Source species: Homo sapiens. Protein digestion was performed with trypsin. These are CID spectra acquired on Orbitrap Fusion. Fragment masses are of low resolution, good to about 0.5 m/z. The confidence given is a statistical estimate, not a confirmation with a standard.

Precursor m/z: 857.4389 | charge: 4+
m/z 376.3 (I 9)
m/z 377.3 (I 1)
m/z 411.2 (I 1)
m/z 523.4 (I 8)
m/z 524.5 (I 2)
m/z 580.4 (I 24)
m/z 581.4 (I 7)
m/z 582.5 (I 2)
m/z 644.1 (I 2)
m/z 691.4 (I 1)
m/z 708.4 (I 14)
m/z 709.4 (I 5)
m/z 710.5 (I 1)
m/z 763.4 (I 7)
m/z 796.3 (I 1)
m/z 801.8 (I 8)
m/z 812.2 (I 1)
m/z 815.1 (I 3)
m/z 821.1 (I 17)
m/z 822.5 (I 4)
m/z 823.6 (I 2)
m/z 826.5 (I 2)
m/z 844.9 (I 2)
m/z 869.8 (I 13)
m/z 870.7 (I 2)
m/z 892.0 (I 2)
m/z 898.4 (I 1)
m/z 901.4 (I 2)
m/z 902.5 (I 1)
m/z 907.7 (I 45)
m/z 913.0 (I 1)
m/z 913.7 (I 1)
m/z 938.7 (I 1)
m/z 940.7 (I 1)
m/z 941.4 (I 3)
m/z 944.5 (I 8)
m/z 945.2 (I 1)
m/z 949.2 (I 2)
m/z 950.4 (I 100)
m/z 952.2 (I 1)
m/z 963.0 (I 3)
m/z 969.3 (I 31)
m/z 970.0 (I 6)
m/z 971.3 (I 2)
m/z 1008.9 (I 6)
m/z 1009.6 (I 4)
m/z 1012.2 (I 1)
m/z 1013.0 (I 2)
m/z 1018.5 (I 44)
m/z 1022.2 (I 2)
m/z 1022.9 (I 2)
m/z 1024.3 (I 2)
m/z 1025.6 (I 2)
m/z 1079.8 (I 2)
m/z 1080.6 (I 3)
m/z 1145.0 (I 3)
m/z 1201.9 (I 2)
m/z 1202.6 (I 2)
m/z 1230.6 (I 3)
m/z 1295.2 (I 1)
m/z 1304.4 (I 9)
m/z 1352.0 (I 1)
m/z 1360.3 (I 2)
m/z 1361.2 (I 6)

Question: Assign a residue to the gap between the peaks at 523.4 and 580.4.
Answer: The difference is 57.0, which corresponds to glycine (G), residue mass 57.0.

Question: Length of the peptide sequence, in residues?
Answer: Number of residues: 25.

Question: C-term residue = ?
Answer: K, that is, lysine.

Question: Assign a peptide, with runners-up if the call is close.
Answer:
1. (tmt)-VFHPNIHIVSNYMDFNEDGFLQGFK(tmt) (very high, 99%)

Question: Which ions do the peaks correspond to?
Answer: 969.3 b23(3+); 580.4 y3; 708.4 y4; 869.8 b20(3+); 376.3 y1; 523.4 y2; 581.4 y3 13C; 709.4 y4 13C; 949.2 b14(2+); 1360.3 b21(2+); 1201.9 b18(2+); 1025.6 y7; 524.5 y2 13C; 377.3 y1 13C

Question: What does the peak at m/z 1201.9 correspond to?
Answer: Assignment for m/z 1201.9: b18(2+), i.e. the first 18 residues (VFHPNIHIVSNYMDFNED), charge 2+.

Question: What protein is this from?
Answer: 7-methylguanosine phosphate-specific 5'-nucleotidase (NT5C3B, Q969T7), residues 172 to 196.

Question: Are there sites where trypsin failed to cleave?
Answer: It has none.

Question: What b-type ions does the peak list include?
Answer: b14, b18, b20, b21 and b23.